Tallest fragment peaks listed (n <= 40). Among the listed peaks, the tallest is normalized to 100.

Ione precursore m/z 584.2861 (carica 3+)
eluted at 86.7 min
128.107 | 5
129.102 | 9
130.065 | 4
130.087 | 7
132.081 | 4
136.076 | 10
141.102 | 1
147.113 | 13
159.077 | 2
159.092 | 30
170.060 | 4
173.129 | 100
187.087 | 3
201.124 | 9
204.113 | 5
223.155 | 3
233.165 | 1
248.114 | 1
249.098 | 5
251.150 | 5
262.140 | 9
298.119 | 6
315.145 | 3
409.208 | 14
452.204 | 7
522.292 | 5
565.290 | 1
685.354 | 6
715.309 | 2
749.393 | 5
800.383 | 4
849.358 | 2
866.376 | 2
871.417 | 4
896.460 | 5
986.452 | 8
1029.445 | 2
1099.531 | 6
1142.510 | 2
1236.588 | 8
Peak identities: 147.113 y1; 262.140 y2; 409.208 y3; 522.292 y4; 685.354 y5; 800.383 y6; 871.417 y7; 986.452 y8; 1099.531 y9; 1236.588 y10; 201.124 b2; 129.102 y1-H2O; 130.087 y1-NH3; 173.129 a2; 223.155 int HL-CO; 251.150 int HL; 315.145 int WQ; 452.204 int WQH; 565.290 int LWQH; 136.076 Y immonium; 159.092 W immonium
Sequence: SLWQHLDADYIFDK (0.99)
Mods: none; Calculated mass: 1749.8362 Da; Matched intensity: 81%; Bond coverage: 11 of 13; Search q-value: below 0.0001; Residues whose order the peaks leave open: S1-L2, W3-Q4

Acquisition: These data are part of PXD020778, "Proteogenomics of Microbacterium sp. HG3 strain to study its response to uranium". The sample was prepared from Microbacterium sp. Experimental condition: strain: HG3. Peptides were produced with trypsin as the protease. Instrument | Q Exactive HF.